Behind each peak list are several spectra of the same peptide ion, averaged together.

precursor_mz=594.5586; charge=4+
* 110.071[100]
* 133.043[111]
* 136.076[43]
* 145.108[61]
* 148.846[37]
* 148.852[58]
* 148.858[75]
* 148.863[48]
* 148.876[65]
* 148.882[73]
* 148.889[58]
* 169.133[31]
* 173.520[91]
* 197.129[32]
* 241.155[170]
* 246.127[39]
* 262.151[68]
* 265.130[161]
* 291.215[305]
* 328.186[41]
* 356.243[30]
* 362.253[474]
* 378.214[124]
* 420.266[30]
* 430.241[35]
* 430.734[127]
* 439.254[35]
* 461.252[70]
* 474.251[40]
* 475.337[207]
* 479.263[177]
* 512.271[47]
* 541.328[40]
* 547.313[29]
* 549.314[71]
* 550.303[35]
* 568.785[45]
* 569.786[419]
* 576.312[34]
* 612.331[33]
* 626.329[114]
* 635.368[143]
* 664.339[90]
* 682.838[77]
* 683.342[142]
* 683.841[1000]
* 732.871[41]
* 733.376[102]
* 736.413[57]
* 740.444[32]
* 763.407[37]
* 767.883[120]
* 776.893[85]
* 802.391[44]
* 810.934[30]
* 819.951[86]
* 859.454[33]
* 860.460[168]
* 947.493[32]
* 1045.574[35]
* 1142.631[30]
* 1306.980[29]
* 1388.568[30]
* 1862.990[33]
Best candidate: [iTRAQ4plex]-AQK[iTRAQ4plex]DEYDLDVSSTC[Carbamidomethyl]LAK[iTRAQ4plex]
Reliability: near certain, 99%
Molecular formula: C93[13C]9H167N24[15N]3O35S
Calculated mass: 2374.2052 Da
Matched intensity: 52%
Protein match: Thioredoxin reductase (TRXR, P61076)
Location: 521-537
Taxon: Plasmodium falciparum
Ion assignments: {"683.841": "b9++", "362.253": "y2", "569.786": "b7++", "291.215": "y1", "475.337": "y3", "635.368": "y4", "767.883": "b11-H2O++", "626.329": "b8++", "133.043": "imm C(cam)", "733.376": "b10++", "776.893": "b11++", "145.108": "tag ion", "736.413": "y5", "512.271": "b6++", "136.076": "imm Y", "328.186": "int LDV"}

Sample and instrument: The sample was sourced from Plasmodium falciparum. Dissociation method: HCD.